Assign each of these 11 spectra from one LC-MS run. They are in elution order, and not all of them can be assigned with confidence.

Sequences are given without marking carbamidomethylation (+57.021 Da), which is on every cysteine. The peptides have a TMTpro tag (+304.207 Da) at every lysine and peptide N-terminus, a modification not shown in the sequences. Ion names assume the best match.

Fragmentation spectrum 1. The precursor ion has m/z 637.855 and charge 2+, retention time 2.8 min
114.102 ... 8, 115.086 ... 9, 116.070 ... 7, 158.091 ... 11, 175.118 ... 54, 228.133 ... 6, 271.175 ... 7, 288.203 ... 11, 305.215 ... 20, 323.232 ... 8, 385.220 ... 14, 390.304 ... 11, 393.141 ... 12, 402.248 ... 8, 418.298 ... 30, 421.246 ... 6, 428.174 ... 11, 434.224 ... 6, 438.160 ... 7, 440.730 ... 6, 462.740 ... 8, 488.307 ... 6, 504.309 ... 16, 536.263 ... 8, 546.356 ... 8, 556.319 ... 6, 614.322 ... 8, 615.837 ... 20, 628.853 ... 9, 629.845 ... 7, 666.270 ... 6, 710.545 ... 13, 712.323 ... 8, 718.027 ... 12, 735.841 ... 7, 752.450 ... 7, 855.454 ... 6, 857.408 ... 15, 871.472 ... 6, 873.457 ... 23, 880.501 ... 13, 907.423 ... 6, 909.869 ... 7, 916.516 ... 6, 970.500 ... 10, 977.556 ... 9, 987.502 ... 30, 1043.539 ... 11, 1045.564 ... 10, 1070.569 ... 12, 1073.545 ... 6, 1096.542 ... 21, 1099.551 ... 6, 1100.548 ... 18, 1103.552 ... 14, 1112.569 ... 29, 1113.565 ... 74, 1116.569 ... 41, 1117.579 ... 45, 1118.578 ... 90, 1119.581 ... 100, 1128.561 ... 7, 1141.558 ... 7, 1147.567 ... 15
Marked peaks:
y1-NH3	158.091
y1	175.118
y2-NH3	271.175
y2	288.203
whole tag	305.215
y3-NH3	385.220
a1	390.304
y3	402.248
b1	418.298
b2	546.356
y5	614.322
p-H2O++	628.853
y6-NH3	712.323
b5-H2O	855.454
y7	857.408
b5	873.457
b6	987.502
ID: LQDET(-h2o)NLR
Probability correct: 0.55
Competing matches: LQDE(-h2o)TNLR, probability 0.25; LQD(-h2o)ETNLR, probability 0.10
Positional isomers that this scan does not fully resolve.

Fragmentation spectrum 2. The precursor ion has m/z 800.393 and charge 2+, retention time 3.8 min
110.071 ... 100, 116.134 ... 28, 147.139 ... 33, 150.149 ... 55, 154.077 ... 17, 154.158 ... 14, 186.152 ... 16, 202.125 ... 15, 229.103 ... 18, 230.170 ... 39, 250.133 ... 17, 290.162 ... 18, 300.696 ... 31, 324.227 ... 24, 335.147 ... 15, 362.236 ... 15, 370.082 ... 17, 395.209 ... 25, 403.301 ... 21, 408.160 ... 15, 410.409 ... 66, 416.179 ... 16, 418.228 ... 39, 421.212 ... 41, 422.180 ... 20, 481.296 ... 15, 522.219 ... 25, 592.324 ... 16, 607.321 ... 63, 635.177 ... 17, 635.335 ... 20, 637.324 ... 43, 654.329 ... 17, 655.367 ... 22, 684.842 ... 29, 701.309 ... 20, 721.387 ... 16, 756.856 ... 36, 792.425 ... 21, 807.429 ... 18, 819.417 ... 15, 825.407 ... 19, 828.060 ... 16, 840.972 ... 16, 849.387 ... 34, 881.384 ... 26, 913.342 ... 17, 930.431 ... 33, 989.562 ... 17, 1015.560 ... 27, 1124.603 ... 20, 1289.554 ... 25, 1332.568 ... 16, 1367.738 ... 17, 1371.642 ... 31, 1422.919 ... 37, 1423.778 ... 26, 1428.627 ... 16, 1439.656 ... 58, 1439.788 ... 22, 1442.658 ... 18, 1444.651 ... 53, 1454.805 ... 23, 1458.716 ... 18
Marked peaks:
y2	335.147
y3	422.180
b3	607.321
b5	807.429
ID: ACALSIEESCR
Probability correct: 0.35

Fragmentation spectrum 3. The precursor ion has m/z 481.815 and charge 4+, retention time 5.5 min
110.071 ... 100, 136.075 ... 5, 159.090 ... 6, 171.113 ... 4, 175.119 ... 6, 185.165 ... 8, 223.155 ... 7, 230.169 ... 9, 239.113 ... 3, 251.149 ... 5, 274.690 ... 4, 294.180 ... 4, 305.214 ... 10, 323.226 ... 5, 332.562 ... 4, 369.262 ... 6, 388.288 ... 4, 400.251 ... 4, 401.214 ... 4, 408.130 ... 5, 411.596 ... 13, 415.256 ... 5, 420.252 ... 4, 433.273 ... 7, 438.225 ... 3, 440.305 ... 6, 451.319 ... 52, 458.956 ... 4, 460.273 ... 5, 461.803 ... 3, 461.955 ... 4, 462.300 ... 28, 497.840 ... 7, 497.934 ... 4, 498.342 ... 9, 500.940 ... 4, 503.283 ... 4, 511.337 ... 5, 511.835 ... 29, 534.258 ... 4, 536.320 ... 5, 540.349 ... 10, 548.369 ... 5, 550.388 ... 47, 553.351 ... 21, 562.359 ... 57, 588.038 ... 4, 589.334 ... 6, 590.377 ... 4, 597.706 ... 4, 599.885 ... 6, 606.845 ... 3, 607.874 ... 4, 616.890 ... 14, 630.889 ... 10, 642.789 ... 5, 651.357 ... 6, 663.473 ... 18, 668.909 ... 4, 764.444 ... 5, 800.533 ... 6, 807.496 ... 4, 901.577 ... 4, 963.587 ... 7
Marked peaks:
immonium H	110.071
immonium W	159.090
internal HL-CO	223.155
internal TH	239.113
internal HL	251.149
whole tag	305.214
b1++	369.262
y1	451.319
b2++	462.300
b3++	511.835
y2	550.388
b4-H2O++	553.351
b4++	562.359
b5++	630.889
y3	663.473
y4	800.533
y5	901.577
ID: KWVTHLVK at M+1
Probability correct: 0.99
Theoretical neutral mass: 1922.2287 Da
Bond coverage: 7 of 7

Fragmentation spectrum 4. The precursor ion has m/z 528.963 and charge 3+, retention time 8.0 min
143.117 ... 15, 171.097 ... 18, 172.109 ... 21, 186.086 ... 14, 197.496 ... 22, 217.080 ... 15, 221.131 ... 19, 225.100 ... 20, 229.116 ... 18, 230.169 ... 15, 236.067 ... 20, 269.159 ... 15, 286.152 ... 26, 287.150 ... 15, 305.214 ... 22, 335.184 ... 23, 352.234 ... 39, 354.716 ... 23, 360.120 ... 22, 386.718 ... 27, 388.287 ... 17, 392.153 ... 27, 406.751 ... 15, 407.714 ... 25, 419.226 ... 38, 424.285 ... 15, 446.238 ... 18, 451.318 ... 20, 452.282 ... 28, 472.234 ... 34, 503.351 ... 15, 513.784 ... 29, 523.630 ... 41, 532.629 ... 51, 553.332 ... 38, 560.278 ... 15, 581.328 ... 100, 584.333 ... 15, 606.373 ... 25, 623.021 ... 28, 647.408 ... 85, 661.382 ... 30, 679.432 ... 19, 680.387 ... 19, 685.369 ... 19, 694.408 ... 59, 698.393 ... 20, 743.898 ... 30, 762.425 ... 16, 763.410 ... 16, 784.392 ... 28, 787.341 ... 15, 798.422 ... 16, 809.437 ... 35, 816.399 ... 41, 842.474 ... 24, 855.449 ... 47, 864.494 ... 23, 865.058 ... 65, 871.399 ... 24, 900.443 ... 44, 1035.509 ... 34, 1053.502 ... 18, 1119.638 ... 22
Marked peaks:
whole tag	305.214
a1	424.285
y5++	446.238
y1	451.318
b1	452.282
a2	553.332
b2	581.328
y3	647.408
b3	694.408
b4	809.437
b6	1035.509
ID: FELDED(-h2o)VK
Probability correct: 0.85
Theoretical neutral mass: 1583.8692 Da
Bond coverage: 7 of 7

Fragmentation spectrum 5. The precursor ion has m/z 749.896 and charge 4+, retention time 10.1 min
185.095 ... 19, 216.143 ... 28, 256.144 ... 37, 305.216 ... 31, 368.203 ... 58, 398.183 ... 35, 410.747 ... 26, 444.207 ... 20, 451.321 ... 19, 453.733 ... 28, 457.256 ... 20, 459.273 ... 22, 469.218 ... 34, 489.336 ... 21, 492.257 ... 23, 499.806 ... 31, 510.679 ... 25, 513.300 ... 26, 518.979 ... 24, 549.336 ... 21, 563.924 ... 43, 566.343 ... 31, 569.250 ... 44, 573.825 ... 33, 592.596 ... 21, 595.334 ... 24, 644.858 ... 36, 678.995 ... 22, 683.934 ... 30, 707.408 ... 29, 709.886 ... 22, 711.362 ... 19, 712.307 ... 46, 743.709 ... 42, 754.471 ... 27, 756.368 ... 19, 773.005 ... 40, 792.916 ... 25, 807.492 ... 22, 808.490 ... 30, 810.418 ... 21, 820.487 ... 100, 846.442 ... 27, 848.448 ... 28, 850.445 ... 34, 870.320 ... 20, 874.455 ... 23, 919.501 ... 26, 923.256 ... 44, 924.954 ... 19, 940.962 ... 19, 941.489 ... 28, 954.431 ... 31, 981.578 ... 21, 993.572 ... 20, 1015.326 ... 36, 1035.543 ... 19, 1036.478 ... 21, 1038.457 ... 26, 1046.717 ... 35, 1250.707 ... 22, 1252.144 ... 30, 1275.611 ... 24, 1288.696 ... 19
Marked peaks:
whole tag	305.216
y1	451.321
b2	549.336
y2	566.343
y9-NH3++	573.825
y5	807.492
y5 isotope	808.490
y14++	846.442
b5	850.445
y10	1250.707
ID: MLGEDGQVIGPSQESAGEVGALDK at M+1
Probability correct: 0.55

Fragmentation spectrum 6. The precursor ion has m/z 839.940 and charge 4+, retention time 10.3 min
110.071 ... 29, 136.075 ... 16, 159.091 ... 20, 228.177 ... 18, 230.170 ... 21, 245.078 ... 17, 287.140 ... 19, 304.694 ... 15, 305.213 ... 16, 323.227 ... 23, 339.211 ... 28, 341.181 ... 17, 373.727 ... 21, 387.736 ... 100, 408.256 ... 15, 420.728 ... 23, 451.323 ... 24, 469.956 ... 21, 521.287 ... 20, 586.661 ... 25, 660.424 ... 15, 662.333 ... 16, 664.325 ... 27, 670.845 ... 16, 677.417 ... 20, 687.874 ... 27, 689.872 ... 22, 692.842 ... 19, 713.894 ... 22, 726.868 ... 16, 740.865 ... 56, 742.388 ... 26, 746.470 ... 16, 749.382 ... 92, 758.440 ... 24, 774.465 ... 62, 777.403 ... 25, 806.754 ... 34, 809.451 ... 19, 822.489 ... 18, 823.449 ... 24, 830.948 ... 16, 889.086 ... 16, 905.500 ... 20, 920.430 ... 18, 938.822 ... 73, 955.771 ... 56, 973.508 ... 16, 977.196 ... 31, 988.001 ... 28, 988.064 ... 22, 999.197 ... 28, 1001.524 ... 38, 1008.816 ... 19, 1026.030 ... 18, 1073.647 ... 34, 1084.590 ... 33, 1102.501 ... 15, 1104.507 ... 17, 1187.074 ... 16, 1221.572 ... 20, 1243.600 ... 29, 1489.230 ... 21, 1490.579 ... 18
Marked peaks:
immonium H	110.071
whole tag	305.213
y3++	339.211
y4++	387.736
y1	451.323
b2	521.287
b10++	664.325
y3	677.417
b11++	692.842
b12-NH3++	740.865
b12++	749.382
y4	774.465
y5	905.500
ID: TDPGTATNHQGLPAVDSEILEMPPEK at M+1
Probability correct: 0.90
Theoretical neutral mass: 3354.7263 Da
Bond coverage: 8 of 25

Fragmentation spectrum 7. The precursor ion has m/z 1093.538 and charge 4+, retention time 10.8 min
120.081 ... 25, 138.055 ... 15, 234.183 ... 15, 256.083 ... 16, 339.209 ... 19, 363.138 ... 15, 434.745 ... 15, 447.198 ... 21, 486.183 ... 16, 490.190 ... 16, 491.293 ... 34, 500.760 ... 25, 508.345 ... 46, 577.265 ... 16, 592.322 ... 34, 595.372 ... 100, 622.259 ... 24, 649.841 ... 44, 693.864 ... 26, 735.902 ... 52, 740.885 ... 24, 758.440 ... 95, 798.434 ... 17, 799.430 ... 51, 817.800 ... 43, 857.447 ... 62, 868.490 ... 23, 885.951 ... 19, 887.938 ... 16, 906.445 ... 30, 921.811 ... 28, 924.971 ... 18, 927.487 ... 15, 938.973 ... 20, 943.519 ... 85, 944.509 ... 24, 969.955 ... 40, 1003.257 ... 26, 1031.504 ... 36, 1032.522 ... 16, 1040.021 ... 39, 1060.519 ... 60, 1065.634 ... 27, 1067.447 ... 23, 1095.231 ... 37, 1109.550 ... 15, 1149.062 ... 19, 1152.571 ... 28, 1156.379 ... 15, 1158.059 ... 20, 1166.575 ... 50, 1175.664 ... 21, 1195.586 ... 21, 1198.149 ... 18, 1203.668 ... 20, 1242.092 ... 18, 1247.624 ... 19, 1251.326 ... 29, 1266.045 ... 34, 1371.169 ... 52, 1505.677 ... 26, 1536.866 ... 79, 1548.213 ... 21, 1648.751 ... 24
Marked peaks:
immonium F	120.081
y5-H2O++	434.745
internal NGQF	447.198
b3++	491.293
y2	508.345
b5++	592.322
y3	595.372
b6++	649.841
b8-H2O++	740.885
y4	758.440
b9++	799.430
y5-H2O	868.490
y6	943.519
b13++	1031.504
b15++	1109.550
b16-NH3++	1158.059
b16++	1166.575
y8	1203.668
b25-NH3++	1648.751
ID: KEDSDDSLVDYGEGVNGQFNEDGSFIGQYSGK at M+2
Probability correct: 0.85
Theoretical neutral mass: 4368.1128 Da
Bond coverage: 12 of 31

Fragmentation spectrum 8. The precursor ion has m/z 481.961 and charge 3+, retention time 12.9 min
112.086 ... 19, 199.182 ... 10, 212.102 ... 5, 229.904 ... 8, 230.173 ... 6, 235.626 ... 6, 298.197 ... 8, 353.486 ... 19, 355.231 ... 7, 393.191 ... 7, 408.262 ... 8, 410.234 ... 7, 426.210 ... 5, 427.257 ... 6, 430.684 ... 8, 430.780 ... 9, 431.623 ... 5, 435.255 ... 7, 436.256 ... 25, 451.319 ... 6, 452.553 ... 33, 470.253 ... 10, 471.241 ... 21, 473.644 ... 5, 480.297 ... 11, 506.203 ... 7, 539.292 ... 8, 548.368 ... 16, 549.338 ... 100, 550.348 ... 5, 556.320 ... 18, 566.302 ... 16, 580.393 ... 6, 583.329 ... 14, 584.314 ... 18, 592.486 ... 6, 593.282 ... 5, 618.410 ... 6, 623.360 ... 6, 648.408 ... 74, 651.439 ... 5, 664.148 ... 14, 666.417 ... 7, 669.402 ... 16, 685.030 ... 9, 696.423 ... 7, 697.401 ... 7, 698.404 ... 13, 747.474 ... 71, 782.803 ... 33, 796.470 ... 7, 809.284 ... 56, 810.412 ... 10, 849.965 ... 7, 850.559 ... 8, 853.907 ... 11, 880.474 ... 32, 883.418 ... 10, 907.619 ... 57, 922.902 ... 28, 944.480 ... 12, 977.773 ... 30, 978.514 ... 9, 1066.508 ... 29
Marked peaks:
immonium R-NH3	112.086
internal LLQ	355.231
a1	408.262
b1	436.256
b2	549.338
y5	584.314
b3	648.408
y6	697.401
b4	747.474
y7	796.470
ID: MLVVLLQAN(-nh3)R
Probability correct: 0.50
Competing matches: MLVVLLQ(-nh3)ANR, probability 0.10
Positional isomers that this scan does not fully resolve.

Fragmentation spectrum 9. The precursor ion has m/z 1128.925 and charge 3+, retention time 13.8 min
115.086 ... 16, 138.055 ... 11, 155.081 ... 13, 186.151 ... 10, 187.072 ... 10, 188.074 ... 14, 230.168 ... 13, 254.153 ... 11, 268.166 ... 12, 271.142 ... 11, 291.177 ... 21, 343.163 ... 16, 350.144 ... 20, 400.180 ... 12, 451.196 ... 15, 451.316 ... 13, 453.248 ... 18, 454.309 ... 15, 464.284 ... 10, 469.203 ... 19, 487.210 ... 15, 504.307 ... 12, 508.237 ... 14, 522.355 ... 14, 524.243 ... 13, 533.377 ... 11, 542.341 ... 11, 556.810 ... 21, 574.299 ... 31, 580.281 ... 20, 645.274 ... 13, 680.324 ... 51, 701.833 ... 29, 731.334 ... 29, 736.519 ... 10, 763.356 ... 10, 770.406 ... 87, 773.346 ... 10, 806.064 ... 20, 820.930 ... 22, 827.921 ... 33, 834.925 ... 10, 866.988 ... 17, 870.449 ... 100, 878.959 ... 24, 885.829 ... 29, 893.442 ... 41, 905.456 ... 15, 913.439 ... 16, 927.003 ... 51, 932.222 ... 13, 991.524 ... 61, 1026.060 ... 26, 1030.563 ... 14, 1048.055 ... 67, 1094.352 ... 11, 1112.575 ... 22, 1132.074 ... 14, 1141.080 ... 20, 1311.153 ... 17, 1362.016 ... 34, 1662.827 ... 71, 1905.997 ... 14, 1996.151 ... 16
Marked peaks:
internal GPL	268.166
internal TPGS	343.163
y5-H2O	508.237
y7	680.324
y8-H2O	763.356
b8++	770.406
b9++	834.925
b10++	870.449
b11++	927.003
b12++	991.524
b13++	1048.055
b14++	1112.575
b15-H2O++	1132.074
b15++	1141.080
ID: KLDDQSEDEALELEGPLITPGSGSIY
Probability correct: 0.90
Theoretical neutral mass: 3383.7481 Da
Bond coverage: 9 of 25

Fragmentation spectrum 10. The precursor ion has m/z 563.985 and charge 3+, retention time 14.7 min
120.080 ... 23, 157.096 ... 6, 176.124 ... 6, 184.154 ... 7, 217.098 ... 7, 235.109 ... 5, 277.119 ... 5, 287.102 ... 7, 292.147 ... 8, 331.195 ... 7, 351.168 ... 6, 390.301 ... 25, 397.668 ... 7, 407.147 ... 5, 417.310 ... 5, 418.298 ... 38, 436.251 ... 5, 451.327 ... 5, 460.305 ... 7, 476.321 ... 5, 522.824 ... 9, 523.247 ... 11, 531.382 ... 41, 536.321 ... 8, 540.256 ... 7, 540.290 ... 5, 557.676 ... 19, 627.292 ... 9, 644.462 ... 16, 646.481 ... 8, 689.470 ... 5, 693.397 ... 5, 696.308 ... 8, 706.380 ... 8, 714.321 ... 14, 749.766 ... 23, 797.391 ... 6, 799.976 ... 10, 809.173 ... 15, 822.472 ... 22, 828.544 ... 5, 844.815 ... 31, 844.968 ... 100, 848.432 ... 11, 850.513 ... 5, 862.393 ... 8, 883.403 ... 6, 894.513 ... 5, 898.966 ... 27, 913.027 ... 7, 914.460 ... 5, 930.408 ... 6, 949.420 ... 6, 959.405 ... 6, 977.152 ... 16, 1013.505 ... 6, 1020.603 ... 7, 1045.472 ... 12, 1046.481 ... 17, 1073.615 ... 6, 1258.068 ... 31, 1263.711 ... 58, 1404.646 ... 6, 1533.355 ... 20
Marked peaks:
immonium F	120.080
a1	390.301
b1	418.298
y9++	523.247
b2	531.382
y4	540.256
y5	627.292
b3	644.462
y6-H2O	696.308
y6	714.321
b5	828.544
p++	844.968
y8-H2O	930.408
y9	1045.472
y9 isotope	1046.481
ID: ILLPSFSSFMSR at M+1
Probability correct: 0.99
Theoretical neutral mass: 1687.9292 Da
Bond coverage: 7 of 11

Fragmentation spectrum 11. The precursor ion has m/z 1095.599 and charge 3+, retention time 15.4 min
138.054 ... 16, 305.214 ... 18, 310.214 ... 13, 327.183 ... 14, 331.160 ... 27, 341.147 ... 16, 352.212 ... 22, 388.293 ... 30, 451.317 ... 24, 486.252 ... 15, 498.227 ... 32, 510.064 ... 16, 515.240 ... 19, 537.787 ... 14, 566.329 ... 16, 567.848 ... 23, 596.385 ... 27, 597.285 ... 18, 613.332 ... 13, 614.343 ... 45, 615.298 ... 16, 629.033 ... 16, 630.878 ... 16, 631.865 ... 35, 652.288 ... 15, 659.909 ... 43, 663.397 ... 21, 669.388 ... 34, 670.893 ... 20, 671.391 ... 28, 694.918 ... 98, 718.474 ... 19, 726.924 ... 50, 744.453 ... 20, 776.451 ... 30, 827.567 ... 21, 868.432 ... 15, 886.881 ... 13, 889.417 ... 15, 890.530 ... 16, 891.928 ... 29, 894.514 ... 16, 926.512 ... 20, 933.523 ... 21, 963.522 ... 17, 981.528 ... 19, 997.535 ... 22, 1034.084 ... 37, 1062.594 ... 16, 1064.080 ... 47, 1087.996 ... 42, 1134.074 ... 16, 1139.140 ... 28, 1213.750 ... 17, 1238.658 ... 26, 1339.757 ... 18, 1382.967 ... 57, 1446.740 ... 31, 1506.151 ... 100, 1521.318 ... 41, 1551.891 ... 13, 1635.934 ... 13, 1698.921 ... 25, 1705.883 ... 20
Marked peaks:
whole tag	305.214
y1	451.317
b2	566.329
y3	669.388
b9++	726.924
b10++	776.451
y5	963.522
b6-NH3	1062.594
b8	1339.757
b10	1551.891
ID: FNRPFLM(ox)IIVPTDTQNIFFMSK at M+1
Probability correct: 0.45

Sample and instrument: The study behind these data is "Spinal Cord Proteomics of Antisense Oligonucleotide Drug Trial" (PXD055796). The sample comes from Homo sapiens. The sample: run type: fraction series; material: spinal cord tissue; extract: high-pH reversed-phase peptide fraction; fraction: 58. Digestion of the proteins employed trypsin. Mass spectrometer: Orbitrap Astral. Fragmentation method: HCD.